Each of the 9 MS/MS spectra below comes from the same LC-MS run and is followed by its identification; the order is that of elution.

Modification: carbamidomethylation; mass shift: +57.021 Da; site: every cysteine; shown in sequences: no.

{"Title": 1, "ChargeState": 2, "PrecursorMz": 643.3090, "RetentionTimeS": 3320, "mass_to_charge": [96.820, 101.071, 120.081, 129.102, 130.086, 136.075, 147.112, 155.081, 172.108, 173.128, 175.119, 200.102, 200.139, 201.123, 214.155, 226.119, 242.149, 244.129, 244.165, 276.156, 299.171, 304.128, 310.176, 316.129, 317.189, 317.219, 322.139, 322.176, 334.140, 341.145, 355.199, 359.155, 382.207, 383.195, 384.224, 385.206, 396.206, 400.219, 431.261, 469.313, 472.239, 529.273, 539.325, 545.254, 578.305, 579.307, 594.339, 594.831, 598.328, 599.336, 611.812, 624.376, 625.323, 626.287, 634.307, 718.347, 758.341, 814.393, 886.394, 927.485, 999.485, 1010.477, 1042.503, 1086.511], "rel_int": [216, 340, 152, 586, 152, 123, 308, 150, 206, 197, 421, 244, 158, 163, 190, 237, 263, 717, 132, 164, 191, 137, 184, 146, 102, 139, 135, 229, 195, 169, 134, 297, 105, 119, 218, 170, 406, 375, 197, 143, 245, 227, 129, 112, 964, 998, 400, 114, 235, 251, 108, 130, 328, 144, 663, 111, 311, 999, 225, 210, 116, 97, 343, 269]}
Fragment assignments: a1 = 101.071 | a2 = 172.108 | y1 = 175.119 | b2 = 200.102 | y3 = 317.189 | b4-18 = 382.207 | b4-17 = 383.195 | b4 = 400.219 | y5 = 529.273 | b6-17 = 626.287 | precursor-18^2 = 634.307 | y7 = 758.341 | y8 = 886.394 | y9 = 999.485 | y10 = 1086.511
Match: QASLQDNPDAAR
Match probability: 99%
PTMs: none | Precursor mass error: -1.9 ppm | Neutral mass: 1284.603 Da

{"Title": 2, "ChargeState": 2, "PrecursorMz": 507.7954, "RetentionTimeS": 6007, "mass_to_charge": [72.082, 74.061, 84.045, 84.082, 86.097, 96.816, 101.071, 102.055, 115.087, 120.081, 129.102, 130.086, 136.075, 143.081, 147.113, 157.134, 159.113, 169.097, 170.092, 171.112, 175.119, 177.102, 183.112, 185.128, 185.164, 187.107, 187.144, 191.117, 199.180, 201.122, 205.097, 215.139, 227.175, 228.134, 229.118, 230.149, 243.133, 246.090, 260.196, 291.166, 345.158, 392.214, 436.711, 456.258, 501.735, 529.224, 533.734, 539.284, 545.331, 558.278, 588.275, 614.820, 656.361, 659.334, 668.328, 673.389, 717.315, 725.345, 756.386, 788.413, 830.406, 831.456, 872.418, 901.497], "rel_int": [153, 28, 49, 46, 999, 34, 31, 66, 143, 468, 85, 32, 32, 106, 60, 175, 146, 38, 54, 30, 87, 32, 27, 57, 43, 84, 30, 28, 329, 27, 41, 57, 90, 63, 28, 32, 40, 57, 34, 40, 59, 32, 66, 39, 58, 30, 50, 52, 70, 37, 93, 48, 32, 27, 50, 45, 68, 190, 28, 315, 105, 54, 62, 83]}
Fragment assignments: immonium V = 72.082 | immonium E-18 = 84.045 | immonium K-17 = 84.082 | immonium L/I = 86.097 | immonium Q = 101.071 | immonium E = 102.055 | y1-18 = 129.102 | y1-17 = 130.086 | y1 = 147.113 | a2 = 199.180 | b2 = 227.175 | y2 = 260.196 | y5 = 545.331 | y6-17 = 656.361 | y6 = 673.389 | y7 = 788.413 | y8 = 901.497
Match: LLDQGVELK
Match probability: 99%
PTMs: none | Precursor mass error: +0.5 ppm | Neutral mass: 1013.576 Da

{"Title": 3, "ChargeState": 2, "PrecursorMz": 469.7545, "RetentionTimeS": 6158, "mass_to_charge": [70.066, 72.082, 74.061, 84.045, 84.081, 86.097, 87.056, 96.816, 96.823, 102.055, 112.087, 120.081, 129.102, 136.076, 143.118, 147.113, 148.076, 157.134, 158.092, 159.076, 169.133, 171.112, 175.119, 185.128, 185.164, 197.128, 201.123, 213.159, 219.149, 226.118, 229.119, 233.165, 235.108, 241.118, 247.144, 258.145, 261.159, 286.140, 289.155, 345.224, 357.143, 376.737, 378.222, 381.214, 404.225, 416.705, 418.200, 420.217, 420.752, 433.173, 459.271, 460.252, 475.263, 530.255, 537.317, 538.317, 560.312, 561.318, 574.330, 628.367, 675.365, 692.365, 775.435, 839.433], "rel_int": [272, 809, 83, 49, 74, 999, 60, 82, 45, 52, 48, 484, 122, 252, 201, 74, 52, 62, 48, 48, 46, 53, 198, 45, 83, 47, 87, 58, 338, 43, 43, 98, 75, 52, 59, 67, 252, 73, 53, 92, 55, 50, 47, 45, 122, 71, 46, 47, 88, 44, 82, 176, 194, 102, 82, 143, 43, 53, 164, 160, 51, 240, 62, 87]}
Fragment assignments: immonium V = 72.082 | immonium E-18 = 84.045 | immonium K-17 = 84.081 | immonium L/I = 86.097 | immonium E = 102.055 | immonium F = 120.081 | y1-18 = 129.102 | y1 = 147.113 | a2 = 219.149 | b2 = 247.144 | y7^2 = 420.217 | internal-GEM(ox)V = 433.173 | y6-64 = 628.367 | y6 = 692.365 | y7-64 = 775.435 | y7 = 839.433
Match: VFGEM(ox)VLK
Match probability: 85%
PTMs: oxidation on M5 | Precursor mass error: +0.2 ppm | Neutral mass: 937.494 Da

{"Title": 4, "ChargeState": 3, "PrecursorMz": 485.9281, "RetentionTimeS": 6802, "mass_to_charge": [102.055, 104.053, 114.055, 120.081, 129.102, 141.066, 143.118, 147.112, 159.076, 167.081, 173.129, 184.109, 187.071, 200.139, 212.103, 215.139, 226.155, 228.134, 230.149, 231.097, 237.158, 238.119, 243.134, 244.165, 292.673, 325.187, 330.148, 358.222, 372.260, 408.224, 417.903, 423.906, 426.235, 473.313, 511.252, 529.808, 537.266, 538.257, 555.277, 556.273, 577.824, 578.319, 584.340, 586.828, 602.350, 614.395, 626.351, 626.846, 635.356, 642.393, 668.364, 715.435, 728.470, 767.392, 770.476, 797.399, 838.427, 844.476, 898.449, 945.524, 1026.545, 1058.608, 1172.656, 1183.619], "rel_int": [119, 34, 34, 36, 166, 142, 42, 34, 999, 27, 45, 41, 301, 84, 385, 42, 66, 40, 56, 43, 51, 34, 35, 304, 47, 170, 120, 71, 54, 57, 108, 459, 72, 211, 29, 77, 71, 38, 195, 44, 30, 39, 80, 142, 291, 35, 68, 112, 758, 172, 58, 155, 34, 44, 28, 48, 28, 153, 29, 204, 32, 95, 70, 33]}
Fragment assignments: immonium E = 102.055 | y1-18 = 129.102 | y1 = 147.112 | a2 = 159.076 | internal-PN-28 = 184.109 | b2 = 187.071 | internal-NL-28 = 200.139 | internal-PN = 212.103 | internal-LT = 215.139 | y2-18 = 226.155 | internal-NL = 228.134 | internal-TK = 230.149 | internal-TE = 231.097 | y4^2 = 237.158 | internal-EL = 243.134 | y2 = 244.165 | y5-18^2 = 292.673 | internal-PNL = 325.187 | y6^2 = 358.222 | y3 = 372.260 | y11^3 = 423.906 | internal-PNLT = 426.235 | y4 = 473.313 | b5 = 511.252 | y9^2 = 529.808 | internal-PNLTE = 555.277 | y10-18^2 = 577.824 | y10-17^2 = 578.319 | y5-18 = 584.340 | y10^2 = 586.828 | y5 = 602.350 | y11-18^2 = 626.351 | y11-17^2 = 626.846 | y11^2 = 635.356 | internal-PNLTEL = 668.364 | y6 = 715.435 | y7 = 844.476 | y8 = 945.524 | y9 = 1058.608 | y10 = 1172.656
Match: DAPNLTELETKPK
Match probability: 99%
PTMs: none | Precursor mass error: +0.5 ppm | Neutral mass: 1454.762 Da

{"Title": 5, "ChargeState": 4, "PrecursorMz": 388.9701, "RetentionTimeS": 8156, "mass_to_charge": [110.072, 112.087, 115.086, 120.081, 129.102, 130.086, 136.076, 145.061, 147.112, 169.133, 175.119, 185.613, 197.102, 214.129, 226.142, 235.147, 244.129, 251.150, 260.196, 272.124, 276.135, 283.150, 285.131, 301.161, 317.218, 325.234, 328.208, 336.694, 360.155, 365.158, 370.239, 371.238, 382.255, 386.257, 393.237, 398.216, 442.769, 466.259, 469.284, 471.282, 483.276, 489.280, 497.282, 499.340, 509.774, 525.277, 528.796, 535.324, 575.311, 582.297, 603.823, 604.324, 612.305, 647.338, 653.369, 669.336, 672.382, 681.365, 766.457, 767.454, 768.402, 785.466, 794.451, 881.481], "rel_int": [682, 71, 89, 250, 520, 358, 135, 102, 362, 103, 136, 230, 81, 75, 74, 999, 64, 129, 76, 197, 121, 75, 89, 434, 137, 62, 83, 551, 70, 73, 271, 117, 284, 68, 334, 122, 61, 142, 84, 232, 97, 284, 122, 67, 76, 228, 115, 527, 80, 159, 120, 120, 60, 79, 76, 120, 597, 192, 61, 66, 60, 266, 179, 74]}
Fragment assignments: immonium H = 110.072 | immonium R-17 = 112.087 | immonium F = 120.081 | y1-18 = 129.102 | y1-17 = 130.086 | b2 = 145.061 | y1 = 147.112 | internal-GR = 214.129 | internal-IH = 251.150 | y2 = 260.196 | internal-VDG = 272.124 | internal-FAG = 276.135 | b3-18 = 283.150 | b3 = 301.161 | y3 = 317.218 | y6^2 = 336.694 | y7^2 = 393.237 | b4 = 398.216 | y8^2 = 442.769 | a5 = 469.284 | y9^2 = 471.282 | y14^3 = 489.280 | b5 = 497.282 | b10^2 = 509.774 | y10^2 = 528.796 | y5 = 535.324 | b6 = 612.305 | b13^2 = 647.338 | b7 = 669.336 | y6 = 672.382 | b8 = 768.402 | y7 = 785.466 | b9 = 881.481
Match: SGRPVDGVIHFAGLK
Match probability: 99%
PTMs: none | Precursor mass error: -0.6 ppm | Neutral mass: 1551.851 Da

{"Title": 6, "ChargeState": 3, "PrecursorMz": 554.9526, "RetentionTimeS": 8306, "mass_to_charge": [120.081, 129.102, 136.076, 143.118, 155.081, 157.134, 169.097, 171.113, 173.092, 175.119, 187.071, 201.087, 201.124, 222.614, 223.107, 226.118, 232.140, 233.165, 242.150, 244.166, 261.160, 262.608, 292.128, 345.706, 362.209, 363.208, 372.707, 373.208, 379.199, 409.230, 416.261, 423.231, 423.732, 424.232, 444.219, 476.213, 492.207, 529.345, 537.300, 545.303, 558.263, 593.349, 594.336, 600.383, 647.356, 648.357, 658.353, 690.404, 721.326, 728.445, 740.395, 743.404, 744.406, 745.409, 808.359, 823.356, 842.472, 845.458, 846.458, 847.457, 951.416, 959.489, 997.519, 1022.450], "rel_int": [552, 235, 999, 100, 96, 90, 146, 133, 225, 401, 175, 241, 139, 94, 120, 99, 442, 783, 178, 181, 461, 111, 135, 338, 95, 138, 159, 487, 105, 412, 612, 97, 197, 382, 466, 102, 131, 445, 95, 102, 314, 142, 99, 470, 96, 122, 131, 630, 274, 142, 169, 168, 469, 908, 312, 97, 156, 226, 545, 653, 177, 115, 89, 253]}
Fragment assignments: immonium Y = 136.076 | a2 = 173.092 | y1 = 175.119 | b2 = 201.087 | internal-ALG = 242.150 | internal-YGA = 292.128 | y4 = 416.261 | b5 = 492.207 | y5 = 529.345 | y6 = 600.383 | y7 = 728.445
Match: AEYGAVTDQQALGALR
Match probability: 90%
PTMs: none | Precursor mass error: -0.8 ppm | Neutral mass: 1661.836 Da

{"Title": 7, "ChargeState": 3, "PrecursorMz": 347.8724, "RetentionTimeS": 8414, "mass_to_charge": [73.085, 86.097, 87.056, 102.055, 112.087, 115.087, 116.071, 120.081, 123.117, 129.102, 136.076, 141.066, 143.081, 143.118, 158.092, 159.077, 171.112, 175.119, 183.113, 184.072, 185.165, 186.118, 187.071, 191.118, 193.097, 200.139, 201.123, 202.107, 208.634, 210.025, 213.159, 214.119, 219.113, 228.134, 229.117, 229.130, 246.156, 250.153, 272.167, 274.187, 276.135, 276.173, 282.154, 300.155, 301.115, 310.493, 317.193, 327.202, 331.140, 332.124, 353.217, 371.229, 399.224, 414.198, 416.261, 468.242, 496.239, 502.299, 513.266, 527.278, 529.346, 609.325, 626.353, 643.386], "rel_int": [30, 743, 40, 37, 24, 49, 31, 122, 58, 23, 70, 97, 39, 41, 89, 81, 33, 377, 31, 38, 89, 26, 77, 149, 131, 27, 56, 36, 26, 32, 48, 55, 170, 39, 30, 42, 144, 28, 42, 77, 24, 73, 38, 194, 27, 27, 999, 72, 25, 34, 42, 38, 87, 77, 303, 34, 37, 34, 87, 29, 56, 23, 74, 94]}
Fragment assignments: immonium L/I = 86.097 | immonium N = 87.056 | immonium R-17 = 112.087 | internal-AA-28 = 115.087 | internal-AA = 143.081 | internal-VA-28 = 143.118 | y1-17 = 158.092 | a2 = 159.077 | internal-VA = 171.112 | y1 = 175.119 | internal-LV-28 = 185.165 | b2 = 187.071 | internal-NL-28 = 200.139 | internal-DL-28 = 201.123 | y4^2 = 208.634 | internal-LV = 213.159 | internal-VN = 214.119 | internal-NL = 228.134 | internal-DL = 229.117 | y2-17 = 229.130 | y2 = 246.156 | b3 = 300.155 | y3 = 317.193 | internal-LVN = 327.202 | a4 = 371.229 | b4 = 399.224 | y4 = 416.261 | b5-17 = 496.239 | b5 = 513.266 | y5 = 529.346 | b6-17 = 609.325 | b6 = 626.353 | y6 = 643.386
Match: ADLVNLVAAR
Match probability: 99%
PTMs: none | Precursor mass error: -2.4 ppm | Neutral mass: 1040.595 Da

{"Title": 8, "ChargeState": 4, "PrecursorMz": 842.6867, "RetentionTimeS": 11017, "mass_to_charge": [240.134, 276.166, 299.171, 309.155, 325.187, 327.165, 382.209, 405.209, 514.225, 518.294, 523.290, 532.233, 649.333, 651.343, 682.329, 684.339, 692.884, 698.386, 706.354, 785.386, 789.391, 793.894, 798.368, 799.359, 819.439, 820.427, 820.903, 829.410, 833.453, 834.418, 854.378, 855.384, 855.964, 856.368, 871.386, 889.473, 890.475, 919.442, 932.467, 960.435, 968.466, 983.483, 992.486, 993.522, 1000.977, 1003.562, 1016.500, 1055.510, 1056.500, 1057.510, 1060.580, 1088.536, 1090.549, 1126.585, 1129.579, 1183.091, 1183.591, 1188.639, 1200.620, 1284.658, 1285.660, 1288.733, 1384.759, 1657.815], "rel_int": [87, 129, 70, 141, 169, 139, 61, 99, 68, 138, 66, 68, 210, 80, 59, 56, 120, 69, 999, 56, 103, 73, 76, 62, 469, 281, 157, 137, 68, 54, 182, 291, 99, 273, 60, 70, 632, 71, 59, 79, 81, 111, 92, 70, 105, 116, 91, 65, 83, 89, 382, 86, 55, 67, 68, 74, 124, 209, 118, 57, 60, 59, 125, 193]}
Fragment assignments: internal-APA = 240.134 | y2 = 276.166 | internal-QGI = 299.171 | internal-PVQ = 325.187 | internal-PAAS = 327.165 | internal-PVQG = 382.209 | y3 = 405.209 | b7-18 = 514.225 | y4 = 518.294 | internal-PAASPV = 523.290 | b7 = 532.233 | y5 = 649.333 | y13^2 = 692.884 | y6 = 706.354 | b19^2 = 793.894 | y7 = 819.439 | b20-17^2 = 820.903 | b20^2 = 829.410 | y17^2 = 855.964 | b12-18 = 871.386 | y8 = 890.475 | b13 = 960.435 | b24-18^2 = 983.483 | b24^2 = 992.486 | y9 = 1003.562 | y10 = 1060.580 | b14 = 1088.536 | b26^2 = 1090.549 | b28^2 = 1183.091 | b28^2 13C = 1183.591 | y11 = 1188.639 | b16 = 1284.658 | b16 13C = 1285.660 | y13 = 1384.759 | b20 = 1657.815
Match: SAASGSAGGGSVAKPVSNTAPAASPVQGIALGMIETR
Match probability: 90%
PTMs: none | Precursor mass error: -0.7 ppm | Neutral mass: 3366.718 Da

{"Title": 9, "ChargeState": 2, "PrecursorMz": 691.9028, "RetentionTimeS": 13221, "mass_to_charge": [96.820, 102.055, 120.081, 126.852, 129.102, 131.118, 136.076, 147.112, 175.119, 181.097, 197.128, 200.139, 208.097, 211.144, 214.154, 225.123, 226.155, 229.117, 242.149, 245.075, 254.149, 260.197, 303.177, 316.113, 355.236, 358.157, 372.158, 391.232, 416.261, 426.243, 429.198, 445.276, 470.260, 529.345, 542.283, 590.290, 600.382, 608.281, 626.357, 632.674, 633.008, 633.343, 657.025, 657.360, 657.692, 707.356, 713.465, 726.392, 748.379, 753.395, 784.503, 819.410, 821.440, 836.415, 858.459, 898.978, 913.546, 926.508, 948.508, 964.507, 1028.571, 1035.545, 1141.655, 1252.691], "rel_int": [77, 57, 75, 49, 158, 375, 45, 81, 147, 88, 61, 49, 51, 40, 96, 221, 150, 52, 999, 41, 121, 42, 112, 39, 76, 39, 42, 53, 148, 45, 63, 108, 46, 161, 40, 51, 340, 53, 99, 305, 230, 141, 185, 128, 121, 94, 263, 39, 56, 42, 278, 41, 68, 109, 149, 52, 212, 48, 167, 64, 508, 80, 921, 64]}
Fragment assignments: immonium E = 102.055 | y1 = 175.119 | a2 = 214.154 | b2-17 = 225.123 | internal-LD = 229.117 | b2 = 242.149 | internal-DE = 245.075 | y2 = 303.177 | internal-DEA = 316.113 | b3 = 355.236 | internal-LDE = 358.157 | y3 = 416.261 | internal-LDEA = 429.198 | b4 = 470.260 | y4 = 529.345 | y5 = 600.382 | y11-18^2 = 626.357 | y6 = 713.465 | y7 = 784.503 | y8 = 913.546 | y9 = 1028.571 | y10 = 1141.655 | y11-17 = 1252.691
Match: LQLDEALALLQR
Match probability: 99%
PTMs: none | Precursor mass error: -1.3 ppm | Neutral mass: 1381.791 Da

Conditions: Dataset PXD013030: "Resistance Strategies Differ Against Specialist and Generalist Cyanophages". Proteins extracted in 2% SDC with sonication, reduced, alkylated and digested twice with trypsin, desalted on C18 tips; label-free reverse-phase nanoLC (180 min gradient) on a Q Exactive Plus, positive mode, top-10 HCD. The sample: organism: Synechococcus; treatment: uninfected. The proteins underwent trypsin digestion. The data were collected using HCD fragmentation.